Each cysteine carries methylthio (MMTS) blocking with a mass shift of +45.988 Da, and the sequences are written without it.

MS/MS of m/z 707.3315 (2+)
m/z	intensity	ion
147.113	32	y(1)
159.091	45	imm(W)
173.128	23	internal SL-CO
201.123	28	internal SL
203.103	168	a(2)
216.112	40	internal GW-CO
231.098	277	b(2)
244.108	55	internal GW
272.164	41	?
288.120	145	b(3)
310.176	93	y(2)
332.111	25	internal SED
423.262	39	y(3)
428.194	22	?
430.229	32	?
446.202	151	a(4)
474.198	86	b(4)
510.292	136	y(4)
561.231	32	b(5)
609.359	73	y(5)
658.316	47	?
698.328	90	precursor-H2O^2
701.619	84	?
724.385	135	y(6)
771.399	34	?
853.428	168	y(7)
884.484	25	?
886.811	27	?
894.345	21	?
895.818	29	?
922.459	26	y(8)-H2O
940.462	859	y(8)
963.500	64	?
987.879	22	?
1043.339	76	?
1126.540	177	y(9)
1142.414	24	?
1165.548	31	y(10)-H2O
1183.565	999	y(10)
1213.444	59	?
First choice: TEGWSEDVSLYK
Conf.: confident
Alternative assignments: n/a
Elemental formula: C63H92N14O23
Bond coverage: 10 of 11
Neutral mass: 1412.648 Da
Residues the ladder does not order: T1-E2

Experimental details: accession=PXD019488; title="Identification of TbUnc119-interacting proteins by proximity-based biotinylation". The material is from Trypanosoma brucei. The protease here was trypsin. The experiment used TripleTOF 5600 as its mass spectrometer.